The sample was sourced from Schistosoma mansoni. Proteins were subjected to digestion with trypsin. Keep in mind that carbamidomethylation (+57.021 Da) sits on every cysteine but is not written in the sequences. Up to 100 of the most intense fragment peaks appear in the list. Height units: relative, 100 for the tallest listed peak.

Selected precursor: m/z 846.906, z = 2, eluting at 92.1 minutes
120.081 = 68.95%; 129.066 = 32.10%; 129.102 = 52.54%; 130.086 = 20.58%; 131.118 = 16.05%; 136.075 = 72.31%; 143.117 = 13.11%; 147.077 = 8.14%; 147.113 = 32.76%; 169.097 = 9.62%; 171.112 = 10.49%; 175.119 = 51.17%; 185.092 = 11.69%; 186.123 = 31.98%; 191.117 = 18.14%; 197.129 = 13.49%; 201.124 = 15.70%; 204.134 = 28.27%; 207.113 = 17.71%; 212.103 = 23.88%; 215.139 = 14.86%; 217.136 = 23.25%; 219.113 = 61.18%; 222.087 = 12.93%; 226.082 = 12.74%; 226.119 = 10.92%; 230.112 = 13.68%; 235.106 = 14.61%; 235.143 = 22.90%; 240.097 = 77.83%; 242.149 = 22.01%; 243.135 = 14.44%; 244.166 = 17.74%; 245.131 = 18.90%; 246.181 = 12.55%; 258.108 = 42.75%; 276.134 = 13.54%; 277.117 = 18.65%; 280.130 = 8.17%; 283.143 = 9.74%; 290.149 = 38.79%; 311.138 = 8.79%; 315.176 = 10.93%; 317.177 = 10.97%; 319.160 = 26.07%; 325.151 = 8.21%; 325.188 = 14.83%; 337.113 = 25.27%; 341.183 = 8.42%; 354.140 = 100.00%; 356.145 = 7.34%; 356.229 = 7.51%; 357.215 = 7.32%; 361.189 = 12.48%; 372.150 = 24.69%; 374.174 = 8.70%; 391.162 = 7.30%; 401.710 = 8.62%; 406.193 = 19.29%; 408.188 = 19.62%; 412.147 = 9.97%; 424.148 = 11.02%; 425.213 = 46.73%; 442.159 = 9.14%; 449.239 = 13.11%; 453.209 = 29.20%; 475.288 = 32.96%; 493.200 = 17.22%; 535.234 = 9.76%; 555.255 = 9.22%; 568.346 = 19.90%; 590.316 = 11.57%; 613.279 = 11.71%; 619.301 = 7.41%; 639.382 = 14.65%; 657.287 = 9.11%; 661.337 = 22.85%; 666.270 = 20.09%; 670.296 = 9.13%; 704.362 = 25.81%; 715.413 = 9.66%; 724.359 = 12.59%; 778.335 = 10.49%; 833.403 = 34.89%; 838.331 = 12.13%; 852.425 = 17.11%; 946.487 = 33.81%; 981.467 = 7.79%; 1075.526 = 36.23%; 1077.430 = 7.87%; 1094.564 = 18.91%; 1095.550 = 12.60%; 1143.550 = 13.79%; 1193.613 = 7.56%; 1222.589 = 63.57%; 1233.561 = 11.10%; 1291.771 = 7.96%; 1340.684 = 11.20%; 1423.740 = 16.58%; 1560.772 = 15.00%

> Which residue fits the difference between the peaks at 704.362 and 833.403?
For a gap of 129.041, the match is glutamate (E), with residue mass 129.043.

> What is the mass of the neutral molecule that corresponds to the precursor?
Taking the proton mass 1.00728 off the m/z and then multiplying by 2 gives 1691.797 Da.

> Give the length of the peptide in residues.
A total of 14 residues.

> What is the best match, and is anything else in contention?
EQNVFEIENDTQVK, 99%

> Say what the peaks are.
{"120.08": "imm F", "129.10": "y1-18", "130.09": "y1-17", "147.11": "y1", "230.11": "a2", "240.10": "b2-18", "246.18": "y2", "258.11": "b2", "354.14": "b3-18", "356.23": "y3-18", "357.22": "y3-17", "361.19": "int(NVF)", "372.15": "b3", "453.21": "b4-18", "475.29": "y4", "590.32": "y5", "661.34": "y11(2+)", "704.36": "y6", "833.40": "y7", "946.49": "y8", "1075.53": "y9", "1222.59": "y10"}